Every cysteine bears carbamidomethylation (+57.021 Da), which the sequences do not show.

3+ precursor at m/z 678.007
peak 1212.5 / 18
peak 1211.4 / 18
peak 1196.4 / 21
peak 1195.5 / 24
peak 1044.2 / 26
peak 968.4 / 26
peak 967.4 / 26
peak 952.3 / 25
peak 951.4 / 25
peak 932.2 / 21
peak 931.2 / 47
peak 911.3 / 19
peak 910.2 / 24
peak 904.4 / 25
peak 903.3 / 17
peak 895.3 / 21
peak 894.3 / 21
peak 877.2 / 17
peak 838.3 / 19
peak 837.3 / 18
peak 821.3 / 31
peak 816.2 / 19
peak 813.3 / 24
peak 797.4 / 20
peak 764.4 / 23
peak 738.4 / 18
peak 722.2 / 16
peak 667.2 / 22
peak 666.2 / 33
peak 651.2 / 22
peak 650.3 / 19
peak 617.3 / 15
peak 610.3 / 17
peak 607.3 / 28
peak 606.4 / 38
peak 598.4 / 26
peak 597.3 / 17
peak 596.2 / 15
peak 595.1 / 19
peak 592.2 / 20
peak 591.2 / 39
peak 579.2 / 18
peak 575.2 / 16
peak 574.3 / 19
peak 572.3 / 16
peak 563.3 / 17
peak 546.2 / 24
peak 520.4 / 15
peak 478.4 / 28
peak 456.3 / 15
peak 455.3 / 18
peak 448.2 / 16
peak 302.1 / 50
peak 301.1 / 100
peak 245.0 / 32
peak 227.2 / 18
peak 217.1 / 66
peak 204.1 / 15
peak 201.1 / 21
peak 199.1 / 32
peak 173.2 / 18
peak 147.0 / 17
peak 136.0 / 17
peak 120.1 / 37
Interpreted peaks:
147.0: y1 +K
204.1: y2 +G
301.1: y3 +P
448.2: y4 +M(+15.99)
595.1: y5 +F
666.2: y6 +A
813.3: y7 +F
910.2: y8 +P
967.4: y9 +G
1211.4: y11 +PF
606.4: y11^2+
201.1: b2 +LS
591.2: b5 +YNI
722.2: b6 +M
821.3: b7 +V
610.3: b11^2+
574.3: b5-NH3
173.2: a2
563.3: a5
120.1: imm. F
136.0: imm. Y
592.2: b5 isotope
Leading candidate: LSYNIMVPFGPFAFM(+15.99)PGK
P(correct): 0.95
Modified residues: oxidation on M15; Calculated mass: 2030.9998 Da; Explained intensity: 37%; Precursor neutral mass: 2030.999 Da; Order taken from the database: L1-S2, Y3-I5, P8-F9

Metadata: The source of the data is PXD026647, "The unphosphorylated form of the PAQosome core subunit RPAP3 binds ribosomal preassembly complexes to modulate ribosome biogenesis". Organism of origin: Homo sapiens. Transient FLAG-tagged expression in HEK293T cells; anti-FLAG M2 magnetic bead affinity purification; ammonium hydroxide elution; reduction, alkylation, trypsin digestion; MCX or C18 ZipTip cleanup; LC-MS/MS on an Orbitrap Fusion. Sample conditions: strain: HEK293T; material: cells; extract: anti-FLAG affinity purification. enzyme=trypsin. Acquired on Orbitrap Fusion. Low-resolution MS/MS; allow 0.5 m/z on fragment masses.